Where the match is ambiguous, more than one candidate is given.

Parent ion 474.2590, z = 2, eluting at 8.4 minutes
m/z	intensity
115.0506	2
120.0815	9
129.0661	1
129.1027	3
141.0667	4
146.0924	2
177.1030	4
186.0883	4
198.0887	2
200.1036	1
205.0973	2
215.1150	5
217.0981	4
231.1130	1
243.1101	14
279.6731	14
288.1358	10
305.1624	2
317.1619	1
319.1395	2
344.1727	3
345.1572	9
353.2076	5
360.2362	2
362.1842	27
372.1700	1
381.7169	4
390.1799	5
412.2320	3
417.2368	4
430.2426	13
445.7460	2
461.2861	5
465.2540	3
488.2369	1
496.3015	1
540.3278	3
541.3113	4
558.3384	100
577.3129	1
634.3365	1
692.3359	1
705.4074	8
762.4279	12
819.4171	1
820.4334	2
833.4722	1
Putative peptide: GGAGFPTGRK
Estimated probability: 99%
PTMs: none | Precursor mass error: +5.3 ppm | Intensity explained: 80% | Cleavages seen: 7 of 9 | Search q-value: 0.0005 | Neutral mass: 946.503 Da | Order not shown by the fragments: G8-K10
Annotated peaks: {"115.05": "b2", "120.08": "imm. F", "129.07": "int GA", "129.10": "y1-H2O", "177.10": "int GF-CO", "186.09": "b3", "205.10": "int GF", "215.12": "a4", "243.11": "b4", "279.67": "y5 2+", "353.21": "y6 2+", "360.24": "y3", "362.18": "a5", "372.17": "b5-H2O", "381.72": "y7 2+", "390.18": "b5", "412.23": "int PTGR", "417.24": "y8 2+", "445.75": "y9 2+", "461.29": "y4", "465.25": "precursor-H2O 2+", "540.33": "y5-H2O", "541.31": "y5-NH3", "558.34": "y5", "705.41": "y6", "762.43": "y7", "833.47": "y8"}

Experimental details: Origin (species): Desulfofundulus sp. TPOSR. The sample: strain: TPOSR (DSM 110707); genome: GCF_011393055.1; material: cells; time: mid-exponential phase. Digest: trypsin. MS instrument: Orbitrap Exploris 480 | fragmentation: HCD.